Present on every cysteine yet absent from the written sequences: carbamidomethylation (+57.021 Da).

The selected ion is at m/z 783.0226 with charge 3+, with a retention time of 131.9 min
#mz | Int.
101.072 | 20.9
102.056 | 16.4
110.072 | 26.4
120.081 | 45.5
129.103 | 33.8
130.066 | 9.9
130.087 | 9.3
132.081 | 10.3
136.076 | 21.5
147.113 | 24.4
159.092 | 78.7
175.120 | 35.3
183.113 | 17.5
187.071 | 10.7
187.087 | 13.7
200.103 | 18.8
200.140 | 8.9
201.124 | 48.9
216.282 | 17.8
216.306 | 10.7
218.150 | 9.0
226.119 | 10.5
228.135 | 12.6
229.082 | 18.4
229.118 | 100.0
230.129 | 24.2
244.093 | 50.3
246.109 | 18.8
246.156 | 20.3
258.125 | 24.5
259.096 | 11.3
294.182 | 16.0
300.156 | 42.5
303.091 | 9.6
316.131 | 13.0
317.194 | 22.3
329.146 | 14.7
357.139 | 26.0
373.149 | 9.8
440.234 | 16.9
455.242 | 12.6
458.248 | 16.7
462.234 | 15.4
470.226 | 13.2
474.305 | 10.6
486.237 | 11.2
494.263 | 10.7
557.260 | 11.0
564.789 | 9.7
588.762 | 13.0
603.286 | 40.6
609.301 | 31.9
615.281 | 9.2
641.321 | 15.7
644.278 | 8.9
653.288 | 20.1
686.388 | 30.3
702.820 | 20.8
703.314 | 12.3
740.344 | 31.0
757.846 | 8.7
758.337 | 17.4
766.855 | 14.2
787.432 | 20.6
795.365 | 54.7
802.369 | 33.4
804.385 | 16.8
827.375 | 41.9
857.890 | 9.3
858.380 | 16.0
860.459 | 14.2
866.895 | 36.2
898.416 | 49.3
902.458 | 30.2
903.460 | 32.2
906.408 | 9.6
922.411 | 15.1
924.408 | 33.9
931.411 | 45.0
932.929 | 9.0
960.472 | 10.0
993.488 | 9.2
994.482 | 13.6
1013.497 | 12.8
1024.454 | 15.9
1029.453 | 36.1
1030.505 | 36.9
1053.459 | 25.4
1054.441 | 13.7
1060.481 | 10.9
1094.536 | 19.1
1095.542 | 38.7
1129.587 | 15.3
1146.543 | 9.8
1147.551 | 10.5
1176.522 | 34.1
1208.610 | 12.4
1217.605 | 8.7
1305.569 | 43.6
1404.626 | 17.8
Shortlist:
  LDAWEEAQVEFMASHGNDAAR | 0.99
Modified residues: none
Formula: C100H147N29O35S
Mass error: +5.3 ppm
Matched intensity: 54%
Bonds covered: 17 of 20
Source protein: Arf-GAP with dual PH domain-containing protein 1 (ADAP1, O75689)
Position in protein: 62-82
Organism: Homo sapiens
Observed mass: 2346.046 Da
Assignments: Imm-Q at 101.07; Imm-E at 102.06; Imm-H at 110.07; Imm-F at 120.08; Imm-W at 159.09; y1 at 175.12; int. DA at 187.07; int. AQ at 200.10; int. QV-CO at 200.14; a2 at 201.12; int. QV at 228.14; b2 at 229.12; int. AW-CO at 230.13; y2 at 246.16; int. AW at 258.13; b3 at 300.16; int. WE at 316.13; y3 at 317.19; int. EAQ at 329.15; int. DAW at 373.15; b4 at 486.24; y11²⁺ at 588.76; y6 at 603.29; b5 at 615.28; y12-H2O²⁺ at 644.28; y12²⁺ at 653.29; y13²⁺ at 702.82; y7 at 740.34; y14-H2O²⁺ at 757.85; y14-NH3²⁺ at 758.34; y14²⁺ at 766.86; y15²⁺ at 802.37; y8 at 827.38; y16-H2O²⁺ at 857.89; y16-NH3²⁺ at 858.38; y16²⁺ at 866.90; y9 at 898.42; y17-H2O²⁺ at 922.41; y17²⁺ at 931.41; y18²⁺ at 1024.45; y10 at 1029.45; y11 at 1176.52; y12 at 1305.57; y13 at 1404.63

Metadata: Sample: Homo sapiens. The peptides come from proteins digested with trypsin. Instrument: Q Exactive HF (fragmentation by HCD).